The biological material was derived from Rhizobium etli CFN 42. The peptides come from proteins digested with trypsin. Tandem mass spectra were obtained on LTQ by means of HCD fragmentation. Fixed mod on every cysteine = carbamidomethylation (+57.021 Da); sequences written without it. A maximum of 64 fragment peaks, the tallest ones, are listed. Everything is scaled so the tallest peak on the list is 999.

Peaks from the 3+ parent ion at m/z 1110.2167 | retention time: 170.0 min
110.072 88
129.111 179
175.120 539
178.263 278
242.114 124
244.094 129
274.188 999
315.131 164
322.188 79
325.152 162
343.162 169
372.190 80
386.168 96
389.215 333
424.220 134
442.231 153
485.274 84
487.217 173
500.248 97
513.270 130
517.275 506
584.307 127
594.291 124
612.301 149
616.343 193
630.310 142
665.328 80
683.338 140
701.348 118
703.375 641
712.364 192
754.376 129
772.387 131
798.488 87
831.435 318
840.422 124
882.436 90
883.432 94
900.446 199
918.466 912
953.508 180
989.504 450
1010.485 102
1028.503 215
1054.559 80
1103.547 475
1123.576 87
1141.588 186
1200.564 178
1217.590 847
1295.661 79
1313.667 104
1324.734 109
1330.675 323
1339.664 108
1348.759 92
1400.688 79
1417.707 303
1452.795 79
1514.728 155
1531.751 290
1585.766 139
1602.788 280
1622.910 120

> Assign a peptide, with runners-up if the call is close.
TSPGSTVAAQGAITAAQDVANSLNNASQSVQDVR - 99%

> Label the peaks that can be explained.
175.12 y1, 242.11 int(SPG), 244.09 int(QD), 274.19 y2, 315.13 int(AQD), 325.15 b4-H2O, 343.16 b4, 372.19 y3-NH3, 386.17 int(AAQD), 389.22 y3, 442.23 int(VQDV), 500.25 y4-NH3, 513.27 int(PGSTVA), 517.28 y4, 612.30 b7-H2O, 616.34 y5, 630.31 b7, 683.34 b8-H2O, 701.35 b8, 703.38 y6, 754.38 b9-H2O, 772.39 b9, 831.44 y7, 882.44 b10-H2O, 900.45 b10, 918.47 y8, 989.50 y9, 1010.49 b12-H2O, 1028.50 b12, 1103.55 y10, 1123.58 b13-H2O, 1141.59 b13, 1200.56 y11-NH3, 1217.59 y11, 1295.66 b15-H2O, 1313.67 b15, 1330.68 y12, 1400.69 y13-NH3, 1417.71 y13, 1514.73 y14-NH3, 1531.75 y14, 1585.77 y15-NH3, 1602.79 y15

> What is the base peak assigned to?
mz=274.188; ion=y2; description=the last 2 residues (VR), charge 1+

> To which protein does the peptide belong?
Flagellar hook-associated protein 1 (flgKch, Q2KCE0), residues 116 to 149.

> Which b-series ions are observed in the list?
b4, b7, b8, b9, b10, b12, b13 and b15.

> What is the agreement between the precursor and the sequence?
-0.2 ppm, based on a calculated m/z of 1110.2170.